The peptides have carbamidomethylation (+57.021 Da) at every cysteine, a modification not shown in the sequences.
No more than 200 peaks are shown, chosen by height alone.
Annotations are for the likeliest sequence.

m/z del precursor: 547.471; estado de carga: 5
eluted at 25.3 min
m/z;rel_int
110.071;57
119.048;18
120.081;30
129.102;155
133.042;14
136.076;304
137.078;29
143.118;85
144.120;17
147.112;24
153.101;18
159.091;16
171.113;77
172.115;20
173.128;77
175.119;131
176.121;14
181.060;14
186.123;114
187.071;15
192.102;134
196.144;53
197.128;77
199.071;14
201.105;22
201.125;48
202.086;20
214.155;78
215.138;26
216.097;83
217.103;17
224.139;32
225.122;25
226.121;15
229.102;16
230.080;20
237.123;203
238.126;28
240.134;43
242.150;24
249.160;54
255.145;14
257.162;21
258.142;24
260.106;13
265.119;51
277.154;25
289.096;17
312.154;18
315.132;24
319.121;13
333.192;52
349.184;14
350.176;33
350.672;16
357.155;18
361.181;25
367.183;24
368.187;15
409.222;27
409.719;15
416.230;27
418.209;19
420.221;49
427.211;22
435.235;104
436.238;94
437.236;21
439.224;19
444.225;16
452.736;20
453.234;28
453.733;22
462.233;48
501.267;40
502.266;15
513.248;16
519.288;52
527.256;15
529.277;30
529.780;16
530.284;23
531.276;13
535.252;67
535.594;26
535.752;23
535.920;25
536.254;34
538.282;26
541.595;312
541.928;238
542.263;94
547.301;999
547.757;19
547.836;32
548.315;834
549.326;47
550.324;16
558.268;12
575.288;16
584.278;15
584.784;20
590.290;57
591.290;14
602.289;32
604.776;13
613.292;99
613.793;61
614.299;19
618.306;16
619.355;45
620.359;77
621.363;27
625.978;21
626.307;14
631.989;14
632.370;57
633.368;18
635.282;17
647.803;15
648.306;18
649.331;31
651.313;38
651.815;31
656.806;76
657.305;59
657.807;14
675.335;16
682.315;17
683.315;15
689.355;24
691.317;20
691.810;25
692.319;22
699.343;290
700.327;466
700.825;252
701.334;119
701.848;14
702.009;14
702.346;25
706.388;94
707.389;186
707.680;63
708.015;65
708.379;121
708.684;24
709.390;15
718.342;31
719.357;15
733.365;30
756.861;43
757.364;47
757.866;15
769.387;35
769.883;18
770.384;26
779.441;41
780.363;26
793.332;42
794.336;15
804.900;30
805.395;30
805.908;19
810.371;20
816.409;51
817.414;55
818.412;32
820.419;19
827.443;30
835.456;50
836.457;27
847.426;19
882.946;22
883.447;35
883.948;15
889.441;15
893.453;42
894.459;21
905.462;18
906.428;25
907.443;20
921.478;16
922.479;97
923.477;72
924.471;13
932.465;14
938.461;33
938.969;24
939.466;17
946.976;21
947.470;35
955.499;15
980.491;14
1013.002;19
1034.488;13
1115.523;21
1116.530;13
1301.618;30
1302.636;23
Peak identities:
- 175.119: y1
- 439.224: y3
- 602.289: y4
- 699.343: y5
- 350.176: y5^2+
- 827.443: y6
- 955.499: y7
- 1115.523: y8
- 558.268: y8^2+
- 1301.618: y10
- 651.313: y10^2+
- 769.387: y12^2+
- 513.248: y12^3+
- 804.900: y13^2+
- 882.946: y15^2+
- 946.976: y16^2+
- 675.335: y17^3+
- 707.680: y18^3+
- 265.119: b2
- 613.292: b5
- 584.278: y4-18
- 682.315: y5-17
- 938.461: y7-17
- 590.290: b11-17^2+
- 237.123: a2
- 349.184: internal YGK
- 110.071: imm H
- 133.042: imm C(cam)
- 136.076: imm Y
- 137.078: imm Y isotope
- 176.121: y1 isotope
- 238.126: a2 isotope
- 614.299: b5 isotope
- 651.815: y10^2+ isotope
- 708.015: y18^3+ isotope
- 769.883: y12^2+ isotope
- 770.384: y12^2+ 2nd isotope
- 805.395: y13^2+ isotope
- 883.447: y15^2+ isotope
- 883.948: y15^2+ 2nd isotope
- 939.466: y7-17 isotope
- 947.470: y16^2+ isotope
- 1116.530: y8 isotope
Peptide call: YTYGKPMQGVAHVSVCQKPYTYR (prob. 99%)
PTMs: only the fixed ones
Share of listed intensity explained: 20%
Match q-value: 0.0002
Source protein: Alpha-2-macroglobulin like 1 (A2ML1, F1MB32)
Taxon: Bos taurus
Observed mass: 2732.319 Da
Order not shown by the fragments: Y1-T2, Y3-K5, G9-V10, H12-V13, S14-V15, T21-Y22
Likely also present: GLSQSALPYR, 2+, precursor 546.30. Ions: b2 171.113, b3 258.142, y3 435.235, y4 548.315, y5 619.355, y6 706.388, y8 921.478

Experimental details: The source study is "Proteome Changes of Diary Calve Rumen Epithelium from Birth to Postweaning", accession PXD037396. The sample was obtained from Bos taurus. Conditions of this sample: strain: Holstein; material: rumen epithelium. Enzyme used for proteolysis: trypsin. Acquisition: HCD on Q Exactive HF.